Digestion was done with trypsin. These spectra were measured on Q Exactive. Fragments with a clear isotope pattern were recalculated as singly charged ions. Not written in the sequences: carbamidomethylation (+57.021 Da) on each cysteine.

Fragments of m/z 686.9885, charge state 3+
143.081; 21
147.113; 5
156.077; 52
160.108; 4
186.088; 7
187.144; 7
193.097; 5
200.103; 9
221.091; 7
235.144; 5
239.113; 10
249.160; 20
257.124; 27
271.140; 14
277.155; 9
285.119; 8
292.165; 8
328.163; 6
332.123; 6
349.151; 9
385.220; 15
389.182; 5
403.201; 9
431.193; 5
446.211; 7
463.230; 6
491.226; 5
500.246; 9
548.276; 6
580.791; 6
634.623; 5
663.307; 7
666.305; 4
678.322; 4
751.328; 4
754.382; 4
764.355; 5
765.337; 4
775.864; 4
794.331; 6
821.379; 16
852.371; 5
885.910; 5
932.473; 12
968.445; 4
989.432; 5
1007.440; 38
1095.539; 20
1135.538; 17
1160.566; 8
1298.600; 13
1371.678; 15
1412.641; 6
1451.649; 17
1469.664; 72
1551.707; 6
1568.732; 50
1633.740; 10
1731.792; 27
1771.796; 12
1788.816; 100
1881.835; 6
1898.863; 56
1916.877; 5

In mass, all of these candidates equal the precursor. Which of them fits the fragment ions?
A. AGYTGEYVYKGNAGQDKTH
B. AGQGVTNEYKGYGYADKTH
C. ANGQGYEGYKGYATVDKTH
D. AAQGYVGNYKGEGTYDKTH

Answer: D, AAQGYVGNYKGEGTYDKTH. Ion types: b and y; matched: 4 for A, 5 for B, 5 for C and 20 for D.

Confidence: secure
Annotated peaks: 156.077: y1, 257.124: y2, 385.220: y3, 500.246: y4, 663.307: y5, 764.355: y6, 821.379: y7, 1007.440: y9, 1135.538: y10, 1298.600: y11, 1412.641: y12, 1469.664: y13, 1568.732: y14, 1731.792: y15, 1788.816: y16, 1916.877: y17, 143.081: b2, 271.140: b3, 328.163: b4, 491.226: b5, 239.113: y2-18, 989.432: y9-18, 1451.649: y13-18, 1551.707: y14-17, 775.864: y14-18^2, 1771.796: y16-17, 885.910: y16-18^2, 1898.863: y17-18, 463.230: a5, 186.088: internal QG, 193.097: internal GY-28, 200.103: internal AQ, 221.091: internal GY, 292.165: internal YK, 349.151: internal QGY